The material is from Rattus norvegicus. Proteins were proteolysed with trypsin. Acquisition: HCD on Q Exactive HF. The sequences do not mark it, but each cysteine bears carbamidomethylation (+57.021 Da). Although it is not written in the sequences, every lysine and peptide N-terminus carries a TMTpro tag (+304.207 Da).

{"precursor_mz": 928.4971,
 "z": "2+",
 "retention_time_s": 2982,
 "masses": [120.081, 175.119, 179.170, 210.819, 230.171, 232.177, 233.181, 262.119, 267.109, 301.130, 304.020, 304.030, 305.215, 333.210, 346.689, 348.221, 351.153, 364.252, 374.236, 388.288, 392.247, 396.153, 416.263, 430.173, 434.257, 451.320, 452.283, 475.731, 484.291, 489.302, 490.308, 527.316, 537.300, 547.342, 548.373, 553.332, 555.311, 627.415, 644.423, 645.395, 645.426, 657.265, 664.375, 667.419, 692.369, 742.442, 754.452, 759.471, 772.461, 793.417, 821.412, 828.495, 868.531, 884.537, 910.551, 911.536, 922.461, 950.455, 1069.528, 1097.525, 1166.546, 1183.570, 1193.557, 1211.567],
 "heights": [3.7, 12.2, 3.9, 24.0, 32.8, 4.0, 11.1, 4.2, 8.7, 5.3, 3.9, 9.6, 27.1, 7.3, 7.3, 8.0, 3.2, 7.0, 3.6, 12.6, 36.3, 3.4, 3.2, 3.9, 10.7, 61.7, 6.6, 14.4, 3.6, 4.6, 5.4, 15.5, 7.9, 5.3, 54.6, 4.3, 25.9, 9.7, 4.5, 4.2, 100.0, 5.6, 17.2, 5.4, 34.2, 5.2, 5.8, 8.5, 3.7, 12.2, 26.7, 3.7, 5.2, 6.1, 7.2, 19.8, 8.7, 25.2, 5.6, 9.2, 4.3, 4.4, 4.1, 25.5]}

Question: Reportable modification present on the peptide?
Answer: None to report.

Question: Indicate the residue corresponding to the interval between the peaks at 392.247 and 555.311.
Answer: The gap equals 163.064 and corresponds to tyrosine (Y), which has a residue mass of 163.063.

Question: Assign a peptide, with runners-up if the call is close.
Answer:
  SYHEEFNPPK [very strong, 99%]

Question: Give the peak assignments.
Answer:
m/z 120.081: immonium F
m/z 262.119: int. FN
m/z 267.109: int. HE
m/z 301.130: int. YH
m/z 305.215: intact tag
m/z 364.252: a1
m/z 392.247: b1
m/z 396.153: int. HEE
m/z 430.173: int. YHE
m/z 451.320: y1
m/z 475.731: b5++
m/z 527.316: a2
m/z 537.300: b2-H2O
m/z 548.373: y2
m/z 555.311: b2
m/z 627.415: y3-H2O
m/z 645.426: y3
m/z 664.375: a3
m/z 692.369: b3
m/z 742.442: y4-NH3
m/z 759.471: y4
m/z 793.417: a4
m/z 821.412: b4
m/z 922.461: a5
m/z 950.455: b5
m/z 1069.528: a6
m/z 1097.525: b6
m/z 1183.570: a7
m/z 1193.557: b7-H2O
m/z 1211.567: b7